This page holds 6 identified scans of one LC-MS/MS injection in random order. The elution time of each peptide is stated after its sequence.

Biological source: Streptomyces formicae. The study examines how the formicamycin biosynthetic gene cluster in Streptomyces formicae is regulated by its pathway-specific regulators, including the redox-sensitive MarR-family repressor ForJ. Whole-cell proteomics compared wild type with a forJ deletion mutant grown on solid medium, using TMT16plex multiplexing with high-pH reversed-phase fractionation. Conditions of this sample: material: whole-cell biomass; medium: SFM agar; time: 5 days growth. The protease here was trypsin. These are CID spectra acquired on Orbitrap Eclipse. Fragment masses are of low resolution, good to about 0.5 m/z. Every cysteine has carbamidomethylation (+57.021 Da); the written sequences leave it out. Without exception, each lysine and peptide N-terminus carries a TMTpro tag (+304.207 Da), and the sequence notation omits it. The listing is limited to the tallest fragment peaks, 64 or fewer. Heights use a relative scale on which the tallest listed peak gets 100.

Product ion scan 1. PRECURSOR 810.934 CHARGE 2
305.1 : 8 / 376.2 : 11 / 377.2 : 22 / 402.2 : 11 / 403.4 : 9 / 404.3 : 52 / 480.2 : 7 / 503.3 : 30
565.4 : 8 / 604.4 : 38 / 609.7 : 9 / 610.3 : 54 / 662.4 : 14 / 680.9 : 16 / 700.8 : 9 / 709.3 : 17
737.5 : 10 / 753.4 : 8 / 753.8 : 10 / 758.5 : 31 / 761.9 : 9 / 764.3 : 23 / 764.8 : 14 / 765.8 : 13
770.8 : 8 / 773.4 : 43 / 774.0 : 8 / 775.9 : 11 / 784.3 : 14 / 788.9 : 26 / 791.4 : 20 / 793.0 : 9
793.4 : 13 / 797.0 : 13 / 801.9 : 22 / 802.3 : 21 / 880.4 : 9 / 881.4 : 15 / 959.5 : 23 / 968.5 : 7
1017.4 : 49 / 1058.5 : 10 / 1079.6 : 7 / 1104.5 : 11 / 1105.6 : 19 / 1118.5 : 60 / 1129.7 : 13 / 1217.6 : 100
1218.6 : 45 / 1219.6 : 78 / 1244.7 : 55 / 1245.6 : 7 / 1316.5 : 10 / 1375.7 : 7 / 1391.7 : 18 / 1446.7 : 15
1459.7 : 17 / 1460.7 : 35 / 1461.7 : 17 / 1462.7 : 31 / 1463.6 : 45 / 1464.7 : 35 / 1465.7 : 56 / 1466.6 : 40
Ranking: {"VVTPEEVADMAR": "99%"}
Assignments:
305.1 : 8 <?> / 376.2 : 11 <a1> / 377.2 : 22 <y3> / 402.2 : 11 <?> / 403.4 : 9 <?> / 404.3 : 52 <b1> / 480.2 : 7 <?> / 503.3 : 30 <b2>
565.4 : 8 <?> / 604.4 : 38 <b3> / 609.7 : 9 <?> / 610.3 : 54 <?> / 662.4 : 14 <y6> / 680.9 : 16 <?> / 700.8 : 9 <?> / 709.3 : 17 <?>
737.5 : 10 <?> / 753.4 : 8 <?> / 753.8 : 10 <?> / 758.5 : 31 <?> / 761.9 : 9 <?> / 764.3 : 23 <?> / 764.8 : 14 <?> / 765.8 : 13 <?>
770.8 : 8 <?> / 773.4 : 43 <?> / 774.0 : 8 <?> / 775.9 : 11 <?> / 784.3 : 14 <?> / 788.9 : 26 <?> / 791.4 : 20 <y7> / 793.0 : 9 <?>
793.4 : 13 <?> / 797.0 : 13 <?> / 801.9 : 22 <parent-H2O^2> / 802.3 : 21 <?> / 880.4 : 9 <?> / 881.4 : 15 <?> / 959.5 : 23 <b6> / 968.5 : 7 <?>
1017.4 : 49 <y9> / 1058.5 : 10 <b7> / 1079.6 : 7 <?> / 1104.5 : 11 <?> / 1105.6 : 19 <?> / 1118.5 : 60 <y10> / 1129.7 : 13 <b8> / 1217.6 : 100 <y11>
1218.6 : 45 <y11 13C> / 1219.6 : 78 <?> / 1244.7 : 55 <b9> / 1245.6 : 7 <b9 13C> / 1316.5 : 10 <?> / 1375.7 : 7 <b10> / 1391.7 : 18 <?> / 1446.7 : 15 <b11>
1459.7 : 17 <?> / 1460.7 : 35 <?> / 1461.7 : 17 <?> / 1462.7 : 31 <?> / 1463.6 : 45 <?> / 1464.7 : 35 <?> / 1465.7 : 56 <?> / 1466.6 : 40 <?>
RT (min): 75.9

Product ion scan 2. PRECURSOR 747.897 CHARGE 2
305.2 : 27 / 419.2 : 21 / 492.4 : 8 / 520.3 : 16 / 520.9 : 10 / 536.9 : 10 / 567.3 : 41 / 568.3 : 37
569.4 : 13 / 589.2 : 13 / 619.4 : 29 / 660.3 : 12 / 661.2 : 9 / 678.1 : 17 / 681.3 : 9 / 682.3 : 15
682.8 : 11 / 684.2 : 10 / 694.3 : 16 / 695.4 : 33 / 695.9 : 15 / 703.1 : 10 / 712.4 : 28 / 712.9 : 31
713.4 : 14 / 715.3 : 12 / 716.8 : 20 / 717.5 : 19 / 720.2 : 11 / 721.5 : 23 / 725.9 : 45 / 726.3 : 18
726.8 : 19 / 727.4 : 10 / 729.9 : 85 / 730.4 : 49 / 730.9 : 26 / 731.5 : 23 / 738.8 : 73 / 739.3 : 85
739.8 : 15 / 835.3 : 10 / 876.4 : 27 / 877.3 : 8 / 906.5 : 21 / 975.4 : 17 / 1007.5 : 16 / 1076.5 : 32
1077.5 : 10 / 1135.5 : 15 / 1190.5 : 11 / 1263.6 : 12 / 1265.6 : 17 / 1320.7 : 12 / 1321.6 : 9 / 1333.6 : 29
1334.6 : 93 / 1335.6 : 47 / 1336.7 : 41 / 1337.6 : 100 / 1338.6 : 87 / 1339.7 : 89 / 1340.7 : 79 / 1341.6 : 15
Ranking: {"NTVESATQQGR": "99%"}
Assignments:
305.2 : 27 <?> / 419.2 : 21 <b1> / 492.4 : 8 <a2> / 520.3 : 16 <b2> / 520.9 : 10 <?> / 536.9 : 10 <?> / 567.3 : 41 <?> / 568.3 : 37 <?>
569.4 : 13 <?> / 589.2 : 13 <y5> / 619.4 : 29 <b3> / 660.3 : 12 <y6> / 661.2 : 9 <?> / 678.1 : 17 <?> / 681.3 : 9 <?> / 682.3 : 15 <?>
682.8 : 11 <?> / 684.2 : 10 <?> / 694.3 : 16 <?> / 695.4 : 33 <?> / 695.9 : 15 <?> / 703.1 : 10 <?> / 712.4 : 28 <?> / 712.9 : 31 <?>
713.4 : 14 <?> / 715.3 : 12 <?> / 716.8 : 20 <?> / 717.5 : 19 <?> / 720.2 : 11 <?> / 721.5 : 23 <?> / 725.9 : 45 <?> / 726.3 : 18 <?>
726.8 : 19 <?> / 727.4 : 10 <?> / 729.9 : 85 <?> / 730.4 : 49 <b4-H2O> / 730.9 : 26 <?> / 731.5 : 23 <?> / 738.8 : 73 <?> / 739.3 : 85 <parent-H2O^2>
739.8 : 15 <?> / 835.3 : 10 <b5> / 876.4 : 27 <y8> / 877.3 : 8 <y8 13C> / 906.5 : 21 <b6> / 975.4 : 17 <y9> / 1007.5 : 16 <b7> / 1076.5 : 32 <y10>
1077.5 : 10 <y10 13C> / 1135.5 : 15 <b8> / 1190.5 : 11 <?> / 1263.6 : 12 <b9> / 1265.6 : 17 <?> / 1320.7 : 12 <b10> / 1321.6 : 9 <b10 13C> / 1333.6 : 29 <?>
1334.6 : 93 <?> / 1335.6 : 47 <?> / 1336.7 : 41 <?> / 1337.6 : 100 <?> / 1338.6 : 87 <?> / 1339.7 : 89 <?> / 1340.7 : 79 <?> / 1341.6 : 15 <?>
RT (min): 35.9

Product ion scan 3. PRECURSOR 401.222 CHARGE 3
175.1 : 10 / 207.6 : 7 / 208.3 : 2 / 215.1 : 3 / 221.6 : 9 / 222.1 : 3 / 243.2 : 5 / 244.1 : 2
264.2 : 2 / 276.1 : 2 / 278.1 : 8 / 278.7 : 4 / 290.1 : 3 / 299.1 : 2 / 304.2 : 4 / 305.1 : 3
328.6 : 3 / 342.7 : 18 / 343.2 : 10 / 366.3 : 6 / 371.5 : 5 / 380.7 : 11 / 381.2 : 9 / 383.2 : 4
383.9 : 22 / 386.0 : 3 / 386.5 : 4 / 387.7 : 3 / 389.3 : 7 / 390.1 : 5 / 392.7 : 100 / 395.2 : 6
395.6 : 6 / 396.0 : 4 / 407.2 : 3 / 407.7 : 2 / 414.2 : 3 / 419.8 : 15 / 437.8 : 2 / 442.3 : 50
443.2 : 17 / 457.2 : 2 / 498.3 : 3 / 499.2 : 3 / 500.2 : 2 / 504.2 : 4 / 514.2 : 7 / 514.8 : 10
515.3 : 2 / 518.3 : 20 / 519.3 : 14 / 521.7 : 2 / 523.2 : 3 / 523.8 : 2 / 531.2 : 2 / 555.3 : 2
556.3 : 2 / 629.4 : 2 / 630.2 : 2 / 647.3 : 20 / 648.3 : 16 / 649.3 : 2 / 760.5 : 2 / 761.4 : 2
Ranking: {"HIEEVDR": "99%"}
Assignments:
175.1 : 10 <y1> / 207.6 : 7 <?> / 208.3 : 2 <?> / 215.1 : 3 <?> / 221.6 : 9 <b1^2> / 222.1 : 3 <?> / 243.2 : 5 <?> / 244.1 : 2 <?>
264.2 : 2 <?> / 276.1 : 2 <?> / 278.1 : 8 <?> / 278.7 : 4 <?> / 290.1 : 3 <y2> / 299.1 : 2 <?> / 304.2 : 4 <?> / 305.1 : 3 <?>
328.6 : 3 <?> / 342.7 : 18 <b3^2> / 343.2 : 10 <?> / 366.3 : 6 <?> / 371.5 : 5 <?> / 380.7 : 11 <y6^2> / 381.2 : 9 <?> / 383.2 : 4 <?>
383.9 : 22 <?> / 386.0 : 3 <?> / 386.5 : 4 <?> / 387.7 : 3 <?> / 389.3 : 7 <y3> / 390.1 : 5 <?> / 392.7 : 100 <?> / 395.2 : 6 <?>
395.6 : 6 <?> / 396.0 : 4 <?> / 407.2 : 3 <b4^2> / 407.7 : 2 <?> / 414.2 : 3 <a1> / 419.8 : 15 <?> / 437.8 : 2 <?> / 442.3 : 50 <b1>
443.2 : 17 <b1 13C> / 457.2 : 2 <?> / 498.3 : 3 <?> / 499.2 : 3 <?> / 500.2 : 2 <?> / 504.2 : 4 <?> / 514.2 : 7 <b6^2> / 514.8 : 10 <?>
515.3 : 2 <?> / 518.3 : 20 <y4> / 519.3 : 14 <?> / 521.7 : 2 <?> / 523.2 : 3 <?> / 523.8 : 2 <?> / 531.2 : 2 <?> / 555.3 : 2 <?>
556.3 : 2 <?> / 629.4 : 2 <?> / 630.2 : 2 <?> / 647.3 : 20 <y5> / 648.3 : 16 <?> / 649.3 : 2 <?> / 760.5 : 2 <y6> / 761.4 : 2 <?>
RT (min): 38.2

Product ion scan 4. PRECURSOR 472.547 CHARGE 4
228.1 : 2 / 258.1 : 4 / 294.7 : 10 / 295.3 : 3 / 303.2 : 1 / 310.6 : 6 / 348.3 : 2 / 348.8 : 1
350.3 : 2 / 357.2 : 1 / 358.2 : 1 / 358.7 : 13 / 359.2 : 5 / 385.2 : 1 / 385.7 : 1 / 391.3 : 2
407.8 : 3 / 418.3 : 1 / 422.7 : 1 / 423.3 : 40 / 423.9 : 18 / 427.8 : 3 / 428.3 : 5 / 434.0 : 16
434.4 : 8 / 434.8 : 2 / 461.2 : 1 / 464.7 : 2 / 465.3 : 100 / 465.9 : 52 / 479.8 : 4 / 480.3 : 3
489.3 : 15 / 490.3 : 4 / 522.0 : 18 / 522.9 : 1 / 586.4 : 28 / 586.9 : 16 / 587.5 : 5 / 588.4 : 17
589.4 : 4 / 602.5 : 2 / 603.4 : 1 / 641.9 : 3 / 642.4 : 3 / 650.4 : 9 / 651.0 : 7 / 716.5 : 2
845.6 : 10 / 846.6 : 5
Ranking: {"LAVQELPQRPK": "99%"}
Assignments:
228.1 : 2 <?> / 258.1 : 4 <?> / 294.7 : 10 <b3^2> / 295.3 : 3 <?> / 303.2 : 1 <?> / 310.6 : 6 <?> / 348.3 : 2 <?> / 348.8 : 1 <?>
350.3 : 2 <?> / 357.2 : 1 <?> / 358.2 : 1 <?> / 358.7 : 13 <b4^2> / 359.2 : 5 <?> / 385.2 : 1 <?> / 385.7 : 1 <?> / 391.3 : 2 <?>
407.8 : 3 <?> / 418.3 : 1 <?> / 422.7 : 1 <?> / 423.3 : 40 <b5^2> / 423.9 : 18 <?> / 427.8 : 3 <?> / 428.3 : 5 <?> / 434.0 : 16 <y8^3>
434.4 : 8 <?> / 434.8 : 2 <?> / 461.2 : 1 <?> / 464.7 : 2 <?> / 465.3 : 100 <y5^2> / 465.9 : 52 <?> / 479.8 : 4 <b6^2> / 480.3 : 3 <?>
489.3 : 15 <b2> / 490.3 : 4 <b2 13C> / 522.0 : 18 <y6^2> / 522.9 : 1 <?> / 586.4 : 28 <y7^2> / 586.9 : 16 <?> / 587.5 : 5 <?> / 588.4 : 17 <b3>
589.4 : 4 <b3 13C> / 602.5 : 2 <?> / 603.4 : 1 <?> / 641.9 : 3 <?> / 642.4 : 3 <?> / 650.4 : 9 <y8^2> / 651.0 : 7 <?> / 716.5 : 2 <b4>
845.6 : 10 <b5> / 846.6 : 5 <b5 13C>
RT (min): 62.4

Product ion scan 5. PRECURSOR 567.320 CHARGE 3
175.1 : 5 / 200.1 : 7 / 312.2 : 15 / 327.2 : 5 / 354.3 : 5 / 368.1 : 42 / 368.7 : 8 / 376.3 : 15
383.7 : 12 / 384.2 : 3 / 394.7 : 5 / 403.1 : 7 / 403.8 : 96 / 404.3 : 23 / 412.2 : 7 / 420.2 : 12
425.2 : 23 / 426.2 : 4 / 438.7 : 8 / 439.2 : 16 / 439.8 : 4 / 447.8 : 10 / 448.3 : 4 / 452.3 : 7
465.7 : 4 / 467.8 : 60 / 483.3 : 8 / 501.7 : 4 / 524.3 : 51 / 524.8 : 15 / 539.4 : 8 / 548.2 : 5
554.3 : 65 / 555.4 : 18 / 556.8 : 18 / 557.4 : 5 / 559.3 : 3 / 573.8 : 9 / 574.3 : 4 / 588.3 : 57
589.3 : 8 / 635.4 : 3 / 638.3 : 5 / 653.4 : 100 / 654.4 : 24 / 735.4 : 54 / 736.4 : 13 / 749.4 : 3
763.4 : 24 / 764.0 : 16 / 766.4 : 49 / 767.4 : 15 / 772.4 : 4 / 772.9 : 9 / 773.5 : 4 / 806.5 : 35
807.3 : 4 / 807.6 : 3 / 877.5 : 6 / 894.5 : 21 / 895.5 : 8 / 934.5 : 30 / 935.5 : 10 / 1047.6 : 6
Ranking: {"APDFAQLVEIHR": "99%"}
Assignments:
175.1 : 5 <y1> / 200.1 : 7 <?> / 312.2 : 15 <y2> / 327.2 : 5 <y5^2> / 354.3 : 5 <?> / 368.1 : 42 <?> / 368.7 : 8 <?> / 376.3 : 15 <b1>
383.7 : 12 <y6^2> / 384.2 : 3 <?> / 394.7 : 5 <?> / 403.1 : 7 <?> / 403.8 : 96 <b5^2> / 404.3 : 23 <?> / 412.2 : 7 <?> / 420.2 : 12 <?>
425.2 : 23 <y3> / 426.2 : 4 <y3 13C> / 438.7 : 8 <?> / 439.2 : 16 <?> / 439.8 : 4 <?> / 447.8 : 10 <y7^2> / 448.3 : 4 <?> / 452.3 : 7 <?>
465.7 : 4 <?> / 467.8 : 60 <b6^2> / 483.3 : 8 <y8^2> / 501.7 : 4 <?> / 524.3 : 51 <b7^2> / 524.8 : 15 <?> / 539.4 : 8 <?> / 548.2 : 5 <?>
554.3 : 65 <y4> / 555.4 : 18 <y4 13C> / 556.8 : 18 <y9^2> / 557.4 : 5 <?> / 559.3 : 3 <?> / 573.8 : 9 <b8^2> / 574.3 : 4 <?> / 588.3 : 57 <b3>
589.3 : 8 <b3 13C> / 635.4 : 3 <y5-H2O> / 638.3 : 5 <b9^2> / 653.4 : 100 <y5> / 654.4 : 24 <y5 13C> / 735.4 : 54 <b4> / 736.4 : 13 <b4 13C> / 749.4 : 3 <y6-NH3>
763.4 : 24 <b11^2> / 764.0 : 16 <?> / 766.4 : 49 <y6> / 767.4 : 15 <y6 13C> / 772.4 : 4 <?> / 772.9 : 9 <?> / 773.5 : 4 <?> / 806.5 : 35 <b5>
807.3 : 4 <b5 13C> / 807.6 : 3 <?> / 877.5 : 6 <y7-NH3> / 894.5 : 21 <y7> / 895.5 : 8 <y7 13C> / 934.5 : 30 <b6> / 935.5 : 10 <b6 13C> / 1047.6 : 6 <b7>
RT (min): 80.2

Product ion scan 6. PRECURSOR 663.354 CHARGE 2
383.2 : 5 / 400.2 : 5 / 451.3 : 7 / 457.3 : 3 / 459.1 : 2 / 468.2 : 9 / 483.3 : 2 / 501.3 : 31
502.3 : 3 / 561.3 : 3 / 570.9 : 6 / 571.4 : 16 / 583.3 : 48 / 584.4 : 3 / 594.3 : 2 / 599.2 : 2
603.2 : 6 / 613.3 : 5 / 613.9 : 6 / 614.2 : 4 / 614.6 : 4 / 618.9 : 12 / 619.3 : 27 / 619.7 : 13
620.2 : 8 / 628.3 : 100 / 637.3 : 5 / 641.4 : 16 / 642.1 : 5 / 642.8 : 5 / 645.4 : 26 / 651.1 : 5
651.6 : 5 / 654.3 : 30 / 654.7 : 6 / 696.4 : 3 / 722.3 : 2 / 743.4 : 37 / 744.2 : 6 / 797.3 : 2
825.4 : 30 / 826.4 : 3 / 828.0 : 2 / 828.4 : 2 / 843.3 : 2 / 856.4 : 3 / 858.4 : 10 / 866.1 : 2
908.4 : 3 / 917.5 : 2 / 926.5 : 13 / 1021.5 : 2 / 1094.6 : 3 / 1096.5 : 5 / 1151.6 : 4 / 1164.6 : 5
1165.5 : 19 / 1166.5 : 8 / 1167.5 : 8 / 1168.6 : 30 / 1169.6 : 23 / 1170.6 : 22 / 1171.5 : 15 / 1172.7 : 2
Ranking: {"YDLETPAGR": "99%"}
Assignments:
383.2 : 5 <y4-NH3> / 400.2 : 5 <y4> / 451.3 : 7 <?> / 457.3 : 3 <?> / 459.1 : 2 <?> / 468.2 : 9 <b1> / 483.3 : 2 <y5-H2O> / 501.3 : 31 <y5>
502.3 : 3 <y5 13C> / 561.3 : 3 <?> / 570.9 : 6 <?> / 571.4 : 16 <?> / 583.3 : 48 <b2> / 584.4 : 3 <b2 13C> / 594.3 : 2 <?> / 599.2 : 2 <?>
603.2 : 6 <?> / 613.3 : 5 <y6-NH3> / 613.9 : 6 <?> / 614.2 : 4 <?> / 614.6 : 4 <?> / 618.9 : 12 <?> / 619.3 : 27 <?> / 619.7 : 13 <?>
620.2 : 8 <?> / 628.3 : 100 <?> / 637.3 : 5 <?> / 641.4 : 16 <?> / 642.1 : 5 <?> / 642.8 : 5 <?> / 645.4 : 26 <?> / 651.1 : 5 <?>
651.6 : 5 <?> / 654.3 : 30 <parent-H2O^2> / 654.7 : 6 <?> / 696.4 : 3 <b3> / 722.3 : 2 <?> / 743.4 : 37 <y7> / 744.2 : 6 <y7 13C> / 797.3 : 2 <?>
825.4 : 30 <b4> / 826.4 : 3 <b4 13C> / 828.0 : 2 <?> / 828.4 : 2 <?> / 843.3 : 2 <?> / 856.4 : 3 <?> / 858.4 : 10 <y8> / 866.1 : 2 <?>
908.4 : 3 <b5-H2O> / 917.5 : 2 <?> / 926.5 : 13 <b5> / 1021.5 : 2 <?> / 1094.6 : 3 <b7> / 1096.5 : 5 <?> / 1151.6 : 4 <b8> / 1164.6 : 5 <?>
1165.5 : 19 <?> / 1166.5 : 8 <?> / 1167.5 : 8 <?> / 1168.6 : 30 <?> / 1169.6 : 23 <?> / 1170.6 : 22 <?> / 1171.5 : 15 <?> / 1172.7 : 2 <?>
RT (min): 54.4